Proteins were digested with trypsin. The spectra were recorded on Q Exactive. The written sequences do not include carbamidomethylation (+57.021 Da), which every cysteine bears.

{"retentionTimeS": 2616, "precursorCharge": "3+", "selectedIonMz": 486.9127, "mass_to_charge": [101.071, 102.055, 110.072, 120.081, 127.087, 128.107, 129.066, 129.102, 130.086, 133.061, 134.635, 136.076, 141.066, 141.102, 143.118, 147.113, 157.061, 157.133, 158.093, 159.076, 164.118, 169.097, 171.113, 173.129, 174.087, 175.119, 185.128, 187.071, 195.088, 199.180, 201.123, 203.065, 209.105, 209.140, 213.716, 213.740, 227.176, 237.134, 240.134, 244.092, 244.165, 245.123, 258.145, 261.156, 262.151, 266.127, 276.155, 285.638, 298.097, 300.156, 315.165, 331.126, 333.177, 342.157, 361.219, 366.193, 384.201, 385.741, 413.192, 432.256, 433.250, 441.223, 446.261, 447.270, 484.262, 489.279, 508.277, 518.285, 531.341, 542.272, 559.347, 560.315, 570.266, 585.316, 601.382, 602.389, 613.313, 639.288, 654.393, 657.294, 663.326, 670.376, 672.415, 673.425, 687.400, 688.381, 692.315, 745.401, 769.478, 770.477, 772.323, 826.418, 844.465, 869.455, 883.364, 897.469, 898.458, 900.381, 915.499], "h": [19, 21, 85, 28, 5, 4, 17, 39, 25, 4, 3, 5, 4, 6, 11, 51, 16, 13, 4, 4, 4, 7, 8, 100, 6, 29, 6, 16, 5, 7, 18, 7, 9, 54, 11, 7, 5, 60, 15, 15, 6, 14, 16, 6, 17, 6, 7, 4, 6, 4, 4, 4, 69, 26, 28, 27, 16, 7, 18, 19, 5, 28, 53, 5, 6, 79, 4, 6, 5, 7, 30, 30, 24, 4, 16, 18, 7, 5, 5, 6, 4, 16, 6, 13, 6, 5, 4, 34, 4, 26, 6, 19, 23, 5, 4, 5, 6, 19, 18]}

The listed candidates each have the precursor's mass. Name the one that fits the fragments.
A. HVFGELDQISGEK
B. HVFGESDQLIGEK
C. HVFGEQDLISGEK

HVFGESDQLIGEK, choice B.

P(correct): 99%
Peak labels: 101.071 [imm(Q)], 102.055 [imm(E)], 110.072 [imm(H)], 120.081 [imm(F)], 129.102 [y(1)-H2O], 130.086 [y(1)-NH3], 147.113 [y(1)], 209.140 [a(2)], 237.134 [b(2)], 258.145 [y(2)-H2O], 276.155 [y(2)], 285.638 [b(5) 2+], 300.156 [IGE internal], 315.165 [y(3)-H2O], 331.126 [SDQ internal], 333.177 [y(3)], 366.193 [b(3)-H2O], 384.201 [b(3)], 441.223 [b(4)], 446.261 [y(4)], 542.272 [a(5)], 559.347 [y(5)], 570.266 [b(5)], 639.288 [b(6)-H2O], 657.294 [b(6)], 670.376 [y(6)-NH3], 687.400 [y(6)], 772.323 [b(7)], 883.364 [b(8)-NH3], 900.381 [b(8)]